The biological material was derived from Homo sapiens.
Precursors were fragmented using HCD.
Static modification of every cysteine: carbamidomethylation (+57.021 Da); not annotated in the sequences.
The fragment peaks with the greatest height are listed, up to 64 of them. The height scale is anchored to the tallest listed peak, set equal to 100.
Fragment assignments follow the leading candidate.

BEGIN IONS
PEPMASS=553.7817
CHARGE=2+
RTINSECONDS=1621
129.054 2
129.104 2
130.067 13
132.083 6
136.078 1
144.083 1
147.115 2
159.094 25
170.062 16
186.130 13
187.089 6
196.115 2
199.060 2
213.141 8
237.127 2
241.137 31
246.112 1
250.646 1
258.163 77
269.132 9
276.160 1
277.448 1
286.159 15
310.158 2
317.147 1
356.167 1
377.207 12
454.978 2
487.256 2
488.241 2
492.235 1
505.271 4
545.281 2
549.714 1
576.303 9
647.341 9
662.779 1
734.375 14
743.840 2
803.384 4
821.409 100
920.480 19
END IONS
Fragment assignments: 147.115 = y1; 276.160 = y2; 377.207 = y3; 505.271 = y4; 576.303 = y5; 647.341 = y6; 734.375 = y7; 821.409 = y8; 920.480 = y9; 286.159 = b2; 129.104 = y1-18; 487.256 = y4-18; 488.241 = y4-17; 803.384 = y8-18; 258.163 = a2; 545.281 = precursor-17^2+; 246.112 = int. SSA; 317.147 = int. SSAA; 159.094 = immonium W
Putative peptide: WVSSAAQTEK
Probability correct: 99%
PTMs: none; Calculated monoisotopic mass: 1105.5404 Da; Error: +7.6 ppm; Intensity explained: 71%; Cleavages seen: 9 of 9; Taxon: Homo sapiens